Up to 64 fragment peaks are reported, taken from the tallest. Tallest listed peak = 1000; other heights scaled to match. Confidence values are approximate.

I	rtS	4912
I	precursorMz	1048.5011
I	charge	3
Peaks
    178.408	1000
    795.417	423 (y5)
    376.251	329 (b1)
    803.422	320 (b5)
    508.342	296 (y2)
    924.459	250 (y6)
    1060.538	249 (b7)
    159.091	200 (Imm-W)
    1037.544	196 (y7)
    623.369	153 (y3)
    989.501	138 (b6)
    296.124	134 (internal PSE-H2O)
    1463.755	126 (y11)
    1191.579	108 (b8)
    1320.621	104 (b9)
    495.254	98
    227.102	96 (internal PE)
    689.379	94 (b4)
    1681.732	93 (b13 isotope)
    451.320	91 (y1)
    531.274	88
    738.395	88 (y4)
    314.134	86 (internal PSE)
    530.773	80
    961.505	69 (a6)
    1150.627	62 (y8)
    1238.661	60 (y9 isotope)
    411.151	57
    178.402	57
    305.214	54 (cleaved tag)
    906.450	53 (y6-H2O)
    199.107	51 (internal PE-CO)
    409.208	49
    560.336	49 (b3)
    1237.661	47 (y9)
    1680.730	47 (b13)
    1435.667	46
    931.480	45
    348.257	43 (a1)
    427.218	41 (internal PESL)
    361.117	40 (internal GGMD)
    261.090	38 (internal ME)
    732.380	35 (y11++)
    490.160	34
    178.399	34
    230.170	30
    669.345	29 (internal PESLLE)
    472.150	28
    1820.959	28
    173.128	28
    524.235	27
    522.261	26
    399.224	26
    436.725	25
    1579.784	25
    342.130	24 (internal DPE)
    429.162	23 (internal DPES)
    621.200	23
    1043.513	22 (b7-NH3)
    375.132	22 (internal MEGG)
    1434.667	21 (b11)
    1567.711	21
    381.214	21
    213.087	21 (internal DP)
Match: (tmtpro)-APSENWAMEGGMDPESLLEGDDGK(tmtpro)
ID confidence: 99%
Other candidates: nothing close
PTMs: a TMTpro tag on the N-terminus and a TMTpro tag on K24 | Chemical formula: C121[13C]14H209N29[15N]4O48S2 | Precursor mass error: +3.0 ppm | Share of listed intensity explained: 70% | Cleavages seen: 19 of 23 | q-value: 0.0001 | Taxon: Homo sapiens | Measured neutral mass: 3142.481 Da | Residues the ladder does not order: P2-S3, M12-D13, P14-E15

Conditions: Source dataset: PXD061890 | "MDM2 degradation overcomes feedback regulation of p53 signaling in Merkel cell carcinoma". The specimen is from Homo sapiens. Digestion of the proteins employed trypsin. The mass spectrometer used was Orbitrap Fusion Lumos, with HCD as the fragmentation method.